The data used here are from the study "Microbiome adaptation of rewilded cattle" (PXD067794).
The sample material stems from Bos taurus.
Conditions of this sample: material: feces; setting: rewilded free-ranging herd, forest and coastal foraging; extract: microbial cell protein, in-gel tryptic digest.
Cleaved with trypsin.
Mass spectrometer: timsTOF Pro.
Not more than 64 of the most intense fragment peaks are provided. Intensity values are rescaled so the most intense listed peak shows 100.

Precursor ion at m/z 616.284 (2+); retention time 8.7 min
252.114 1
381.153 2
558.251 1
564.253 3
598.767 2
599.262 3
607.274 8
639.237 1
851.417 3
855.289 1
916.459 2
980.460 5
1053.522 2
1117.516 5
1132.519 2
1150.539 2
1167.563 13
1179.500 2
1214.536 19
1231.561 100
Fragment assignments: 851.417 [y7], 980.460 [y8], 1117.516 [y9], 381.153 [b3], 639.237 [b5], 916.459 [y8-CH4SO], 1053.522 [y9-CH4SO], 855.289 [b7-H2O], 607.274 [prec-H2O(2+)], 1231.561 [prec]
Sequence: NHEEEM[Oxidation]SVLK (probable)
Modified residues: oxidation on M6
Elemental formula: C50H82N14O20S
Calculated monoisotopic mass: 1230.5551 Da
Explained intensity: 73%
Cleavages seen: 4 of 9
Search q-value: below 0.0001
Protein: Keratin, type I cytoskeletal 19 (KRT19, P08728)
Precursor neutral mass: 1230.553 Da
Order not shown by the fragments: M6-K10